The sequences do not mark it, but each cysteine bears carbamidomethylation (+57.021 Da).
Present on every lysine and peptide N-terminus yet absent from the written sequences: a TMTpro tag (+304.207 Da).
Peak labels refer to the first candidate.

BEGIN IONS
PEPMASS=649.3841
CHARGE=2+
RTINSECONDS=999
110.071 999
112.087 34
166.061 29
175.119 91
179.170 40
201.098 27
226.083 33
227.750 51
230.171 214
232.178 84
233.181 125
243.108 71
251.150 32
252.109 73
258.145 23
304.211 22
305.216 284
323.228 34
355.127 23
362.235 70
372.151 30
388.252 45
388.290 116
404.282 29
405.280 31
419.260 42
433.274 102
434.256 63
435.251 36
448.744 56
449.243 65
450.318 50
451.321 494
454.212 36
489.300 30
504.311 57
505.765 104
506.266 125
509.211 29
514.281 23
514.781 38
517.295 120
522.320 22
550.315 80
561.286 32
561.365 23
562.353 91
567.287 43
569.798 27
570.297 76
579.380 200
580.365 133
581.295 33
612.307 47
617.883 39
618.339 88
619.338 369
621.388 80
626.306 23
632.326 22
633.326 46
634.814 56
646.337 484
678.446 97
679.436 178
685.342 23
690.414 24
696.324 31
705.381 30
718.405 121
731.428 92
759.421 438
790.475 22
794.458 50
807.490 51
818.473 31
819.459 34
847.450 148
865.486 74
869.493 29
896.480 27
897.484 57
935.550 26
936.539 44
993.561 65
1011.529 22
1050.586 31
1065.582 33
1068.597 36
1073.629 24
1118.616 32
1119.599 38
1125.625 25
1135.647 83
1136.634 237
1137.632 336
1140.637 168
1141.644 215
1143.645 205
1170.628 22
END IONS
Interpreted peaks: 451.321 [y1]; 619.338 [b4]; 305.216 [tag ion]; 679.436 [y3]; 847.450 [b6]; 580.365 [y2]; 718.405 [b5]; 433.274 [b2]; 562.353 [y2-H2O]; 865.486 [y5]; 362.235 [b1]; 504.311 [b3]; 794.458 [y4]; 936.539 [y6]; 819.459 [a6]; 405.280 [a2]; 690.414 [a5]
Likeliest peptide: GAADVEK
Match probability: 99%
Precursor error: +0.1 ppm
Bonds covered: 6 of 6
Observed mass: 1296.754 Da

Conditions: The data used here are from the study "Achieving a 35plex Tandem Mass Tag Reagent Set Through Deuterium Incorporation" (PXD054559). The biological material was derived from Homo sapiens. Recorded for this sample: material: cells. Protease: trypsin. The experiment used HCD for fragmentation.